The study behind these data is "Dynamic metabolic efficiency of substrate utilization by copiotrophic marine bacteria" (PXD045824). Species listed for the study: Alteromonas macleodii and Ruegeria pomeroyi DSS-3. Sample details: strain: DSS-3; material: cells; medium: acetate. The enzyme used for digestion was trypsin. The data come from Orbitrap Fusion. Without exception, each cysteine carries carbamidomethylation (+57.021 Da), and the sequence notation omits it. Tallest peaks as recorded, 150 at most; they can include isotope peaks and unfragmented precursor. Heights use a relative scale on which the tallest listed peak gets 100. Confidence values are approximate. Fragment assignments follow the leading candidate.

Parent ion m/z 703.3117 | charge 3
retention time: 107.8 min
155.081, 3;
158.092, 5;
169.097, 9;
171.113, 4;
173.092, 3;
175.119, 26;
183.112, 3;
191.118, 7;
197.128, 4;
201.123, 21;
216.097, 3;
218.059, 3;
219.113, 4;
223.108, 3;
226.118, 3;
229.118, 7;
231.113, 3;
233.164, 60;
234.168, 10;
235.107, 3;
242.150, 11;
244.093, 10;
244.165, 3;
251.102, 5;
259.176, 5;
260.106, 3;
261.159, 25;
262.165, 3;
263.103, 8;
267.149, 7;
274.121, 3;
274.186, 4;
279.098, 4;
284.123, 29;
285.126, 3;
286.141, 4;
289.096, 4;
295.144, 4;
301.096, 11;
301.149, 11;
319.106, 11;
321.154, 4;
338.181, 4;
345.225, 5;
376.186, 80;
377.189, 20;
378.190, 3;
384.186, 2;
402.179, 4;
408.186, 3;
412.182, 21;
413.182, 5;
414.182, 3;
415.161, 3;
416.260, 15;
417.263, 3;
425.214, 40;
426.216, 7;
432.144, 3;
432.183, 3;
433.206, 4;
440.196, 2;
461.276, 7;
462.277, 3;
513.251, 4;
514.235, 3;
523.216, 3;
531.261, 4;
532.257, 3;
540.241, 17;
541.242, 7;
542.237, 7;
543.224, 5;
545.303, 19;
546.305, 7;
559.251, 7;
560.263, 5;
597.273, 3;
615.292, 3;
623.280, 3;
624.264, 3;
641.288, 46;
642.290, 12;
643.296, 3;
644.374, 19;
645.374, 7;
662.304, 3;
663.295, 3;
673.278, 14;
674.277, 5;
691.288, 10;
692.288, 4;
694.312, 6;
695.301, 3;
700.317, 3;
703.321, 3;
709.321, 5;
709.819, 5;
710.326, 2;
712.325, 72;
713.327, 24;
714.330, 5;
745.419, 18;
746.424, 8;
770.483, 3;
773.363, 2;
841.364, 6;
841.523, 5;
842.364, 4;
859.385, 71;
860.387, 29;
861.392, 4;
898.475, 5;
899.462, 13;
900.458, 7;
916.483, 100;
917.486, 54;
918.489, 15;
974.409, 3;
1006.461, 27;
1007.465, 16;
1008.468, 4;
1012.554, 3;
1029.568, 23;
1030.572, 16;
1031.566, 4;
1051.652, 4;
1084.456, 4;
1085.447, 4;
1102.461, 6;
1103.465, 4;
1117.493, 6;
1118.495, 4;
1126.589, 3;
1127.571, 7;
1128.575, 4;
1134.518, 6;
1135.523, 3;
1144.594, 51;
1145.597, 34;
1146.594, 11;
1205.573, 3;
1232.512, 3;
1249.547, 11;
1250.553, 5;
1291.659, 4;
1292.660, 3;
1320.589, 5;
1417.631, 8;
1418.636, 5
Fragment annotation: 158.092 = y1-NH3, 175.119 = y1, 242.150 = b3, 284.123 = internal-PAD, 285.126 = internal-PAD isotope, 301.096 = internal-CGT-H2O, 319.106 = internal-CGT, 321.154 = y2-NH3, 338.181 = y2, 402.179 = b4, 408.186 = y3-NH3, 412.182 = internal-PADQ, 413.182 = internal-PADQ isotope, 414.182 = internal-PADQ 2nd isotope, 415.161 = internal-MPAD, 425.214 = y3, 426.216 = y3 isotope, 523.216 = y4-NH3, 540.241 = y4, 541.242 = y4 isotope, 542.237 = b6-H2O, 559.251 = y9-NH3++, 623.280 = y5-H2O, 624.264 = y5-NH3, 641.288 = y5, 642.290 = y5 isotope, 643.296 = y5 2nd isotope, 663.295 = a7, 673.278 = b7-H2O, 674.277 = b7-H2O isotope, 691.288 = b7, 692.288 = b7 isotope, 694.312 = y6-H2O, 695.301 = y6-NH3, 700.317 = y12-H2O++, 709.321 = y12++, 709.819 = y12++ isotope, 710.326 = y12++ 2nd isotope, 712.325 = y6, 713.327 = y6 isotope, 714.330 = y6 2nd isotope, 841.364 = b9-H2O, 842.364 = b9-H2O isotope, 859.385 = b9, 860.387 = b9 isotope, 861.392 = b9 2nd isotope, 974.409 = b10, 1006.461 = y8, 1007.465 = y8 isotope, 1008.468 = y8 2nd isotope, 1084.456 = b11-H2O, 1102.461 = b11, 1103.465 = b11 isotope, 1117.493 = y9-NH3, 1118.495 = y9-NH3 isotope, 1134.518 = y9, 1135.523 = y9 isotope, 1232.512 = b12-NH3, 1249.547 = b12, 1250.553 = b12 isotope, 1320.589 = y11, 1417.631 = y12, 1418.636 = y12 isotope
Suggested sequence: GALCGTMPADQFFATDSYR
Confidence: confident, 99%
Alternative assignments: none
Modifications: only the fixed ones; Precursor mass error: -0.3 ppm; Cleavages seen: 14 of 18; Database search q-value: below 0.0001; Taxon: Ruegeria pomeroyi; Residues whose order the peaks leave open: G1-L3, G5-M7